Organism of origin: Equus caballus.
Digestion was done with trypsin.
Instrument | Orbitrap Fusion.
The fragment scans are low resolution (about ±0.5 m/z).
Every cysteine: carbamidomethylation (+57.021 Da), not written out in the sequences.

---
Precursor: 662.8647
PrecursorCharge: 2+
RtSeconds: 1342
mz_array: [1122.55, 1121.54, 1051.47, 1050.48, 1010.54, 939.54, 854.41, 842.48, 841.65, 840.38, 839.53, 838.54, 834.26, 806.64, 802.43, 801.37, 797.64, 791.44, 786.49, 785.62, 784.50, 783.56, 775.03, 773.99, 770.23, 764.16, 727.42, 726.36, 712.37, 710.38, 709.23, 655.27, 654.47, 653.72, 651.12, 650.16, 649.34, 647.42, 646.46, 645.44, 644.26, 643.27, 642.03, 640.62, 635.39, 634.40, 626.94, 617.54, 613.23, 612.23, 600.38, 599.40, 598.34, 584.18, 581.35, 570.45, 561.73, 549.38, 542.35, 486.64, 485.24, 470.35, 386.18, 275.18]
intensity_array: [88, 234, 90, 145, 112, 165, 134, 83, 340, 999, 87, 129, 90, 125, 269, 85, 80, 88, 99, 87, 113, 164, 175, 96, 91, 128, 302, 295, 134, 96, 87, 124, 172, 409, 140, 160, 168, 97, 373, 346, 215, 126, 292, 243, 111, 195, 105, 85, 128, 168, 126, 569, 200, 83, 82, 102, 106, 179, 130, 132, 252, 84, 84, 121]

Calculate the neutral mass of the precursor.
A neutral mass of 1323.715 Da follows from (m/z − 1.00728) × 2.

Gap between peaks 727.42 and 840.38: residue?
Observed difference: 112.96. Matching residue: leucine or isoleucine (L/I). Residue mass: 113.08.

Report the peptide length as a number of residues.
It has 14 residues.

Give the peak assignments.
275.18 [y3], 386.18 [b4], 470.35 [y10++], 485.24 [b5], 542.35 [y6], 570.45 [y12++ or a6], 581.35 [b6-NH3 or y7-H2O], 598.34 [b6], 599.40 [y7], 600.38 [y7 isotope], 653.72 [parent-H2O++], 710.38 [y8-NH3], 726.36 [b7], 727.42 [y8], 840.38 [y9], 939.54 [y10], 1010.54 [y11], 1050.48 [b11], 1051.47 [b11 isotope], 1121.54 [b12], 1122.55 [b12 isotope]

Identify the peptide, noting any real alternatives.
NAEAVLQGPGLAGK
Conf.: very high

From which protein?
FLII actin remodeling protein (FLII, A0A9L0QYJ1), residues 903 to 916.

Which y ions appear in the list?
y3, y6, y7, y8, y9, y10 and y11.

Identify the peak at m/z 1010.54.
The peak at m/z 1010.54 is the ion y11, which here means the last 11 residues (AVLQGPGLAGK), charge 1+.